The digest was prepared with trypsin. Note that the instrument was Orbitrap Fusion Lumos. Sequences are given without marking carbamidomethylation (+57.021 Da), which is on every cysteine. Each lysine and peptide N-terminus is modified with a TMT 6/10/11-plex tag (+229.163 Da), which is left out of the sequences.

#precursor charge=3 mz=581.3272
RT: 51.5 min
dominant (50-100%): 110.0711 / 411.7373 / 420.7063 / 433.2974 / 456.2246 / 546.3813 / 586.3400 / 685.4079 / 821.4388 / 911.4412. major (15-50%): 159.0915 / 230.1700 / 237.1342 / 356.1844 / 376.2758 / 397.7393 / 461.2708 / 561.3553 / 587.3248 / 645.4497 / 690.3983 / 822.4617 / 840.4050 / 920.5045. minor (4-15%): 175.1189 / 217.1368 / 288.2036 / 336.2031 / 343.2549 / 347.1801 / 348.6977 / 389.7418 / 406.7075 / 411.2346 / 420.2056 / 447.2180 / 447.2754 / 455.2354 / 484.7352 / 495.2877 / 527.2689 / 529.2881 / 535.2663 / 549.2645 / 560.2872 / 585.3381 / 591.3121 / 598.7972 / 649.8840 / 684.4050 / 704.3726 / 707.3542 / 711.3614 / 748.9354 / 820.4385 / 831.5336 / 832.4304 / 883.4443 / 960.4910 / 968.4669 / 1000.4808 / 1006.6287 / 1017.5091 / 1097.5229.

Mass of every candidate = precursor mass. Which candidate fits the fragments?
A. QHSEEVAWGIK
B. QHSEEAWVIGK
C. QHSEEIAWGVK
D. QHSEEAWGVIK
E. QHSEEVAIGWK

Answer: B

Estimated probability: 0.99
Explained peaks: y1+ 376.2758, y2+ 433.2974, y3+ 546.3813, y4+ 645.4497, y5+ 831.5336, b2+ 495.2877, b4+ 711.3614, b4++ 356.1844, b5+ 840.4050, b5++ 420.7063, b6+ 911.4412, b6++ 456.2246, b7+ 1097.5229, b7++ 549.2645, b8++ 598.7972, b4-H2O++ 347.1801, b6-H2O++ 447.2180, a6+ 883.4443, immonium H 110.0711, immonium W 159.0915, intact tag 230.1700